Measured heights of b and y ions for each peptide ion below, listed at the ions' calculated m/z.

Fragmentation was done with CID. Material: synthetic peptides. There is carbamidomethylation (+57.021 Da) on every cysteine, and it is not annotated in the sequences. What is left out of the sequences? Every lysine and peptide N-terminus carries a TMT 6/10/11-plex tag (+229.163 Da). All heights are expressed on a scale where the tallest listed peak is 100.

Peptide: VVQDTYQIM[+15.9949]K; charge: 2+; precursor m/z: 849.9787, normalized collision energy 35
329.239 | 33.3 (b1)
428.307 | 33.3 (b2)
556.366 | 16.7 (b3)
671.393 | 100.0 (b4)
772.440 | 33.3 (b5)
1028.565 | 66.7 (y6)
1063.562 | 16.7 (b7)
1176.646 | 33.3 (b8)
1271.650 | 16.7 (y8)
1370.719 | 33.3 (y9)

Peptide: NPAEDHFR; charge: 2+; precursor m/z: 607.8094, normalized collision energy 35
175.119 | 3.0 (y1)
322.187 | 2.0 (y2)
344.213 | 26.0 (b1)
441.266 | 2.0 (b2)
447.219 | 10.0 (b6^2)
459.246 | 98.0 (y3)
512.303 | 4.0 (b3)
520.754 | 3.0 (b7^2)
574.273 | 10.0 (y4)
641.346 | 14.0 (b4)
703.316 | 1.0 (y5)
756.373 | 100.0 (b5)
774.353 | 1.0 (y6)
871.406 | 29.0 (y7)
893.431 | 5.0 (b6)
1040.500 | 5.0 (b7)

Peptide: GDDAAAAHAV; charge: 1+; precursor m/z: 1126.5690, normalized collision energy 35
402.219 | 6.0 (b2)
517.246 | 45.0 (b3)
539.294 | 1.0 (y6)
588.283 | 16.0 (b4)
610.331 | 10.0 (y7)
659.320 | 33.0 (b5)
725.358 | 5.0 (y8)
730.357 | 66.0 (b6)
801.394 | 100.0 (b7)
840.385 | 3.0 (y9)
938.453 | 90.0 (b8)
1009.490 | 65.0 (b9)

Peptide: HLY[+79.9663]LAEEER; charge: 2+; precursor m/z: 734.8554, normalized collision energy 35
304.162 | 68.0 (y2)
367.229 | 45.0 (b1)
418.717 | 8.0 (b4^2)
433.204 | 41.0 (y3)
454.236 | 6.0 (b5^2)
480.313 | 27.0 (b2)
495.202 | 2.0 (y7^2)
518.757 | 10.0 (b6^2)
562.247 | 19.0 (y4)
583.278 | 8.0 (b7^2)
633.284 | 28.0 (y5)
647.800 | 17.0 (b8^2)
723.343 | 27.0 (b3)
746.368 | 23.0 (y6)
836.427 | 29.0 (b4)
907.464 | 39.0 (b5)
989.398 | 37.0 (y7)
1036.507 | 76.0 (b6)
1102.482 | 64.0 (y8)
1165.549 | 100.0 (b7)
1294.592 | 39.0 (b8)